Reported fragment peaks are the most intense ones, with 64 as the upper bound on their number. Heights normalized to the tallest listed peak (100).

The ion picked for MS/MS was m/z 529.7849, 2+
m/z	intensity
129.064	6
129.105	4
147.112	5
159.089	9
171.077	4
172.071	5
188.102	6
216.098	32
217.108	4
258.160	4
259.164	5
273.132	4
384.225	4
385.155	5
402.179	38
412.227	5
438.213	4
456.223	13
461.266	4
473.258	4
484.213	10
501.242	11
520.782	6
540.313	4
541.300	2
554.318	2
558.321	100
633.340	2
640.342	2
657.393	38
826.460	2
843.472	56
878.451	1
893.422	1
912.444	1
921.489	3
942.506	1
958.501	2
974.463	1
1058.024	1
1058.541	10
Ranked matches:
#1 TNWVPSNIK (0.99)
Mass error: -0.4 ppm
Share of listed intensity explained: 78%
Bond coverage: 5 of 8
Measured neutral mass: 1057.555 Da
Order not fixed by the main ion series: T1-N2, S6-I8
Marked peaks:
y5+	558.321
y7+	843.472
b3+	402.179
y6+	657.393
b2+	216.098
b4+	501.242
b4-NH3+	484.213
W immonium	159.089
a2+	188.102
parent-H2O++	520.782
b3-NH3+	385.155
y1+	147.112
y4+	461.266
y5-H2O+	540.313
y5-NH3+	541.300
y7-NH3+	826.460
b8+	912.444

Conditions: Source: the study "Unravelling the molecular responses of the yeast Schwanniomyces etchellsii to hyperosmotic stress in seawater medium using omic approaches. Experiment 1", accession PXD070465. Proteins were digested with trypsin. Note that the instrument was TripleTOF 6600+.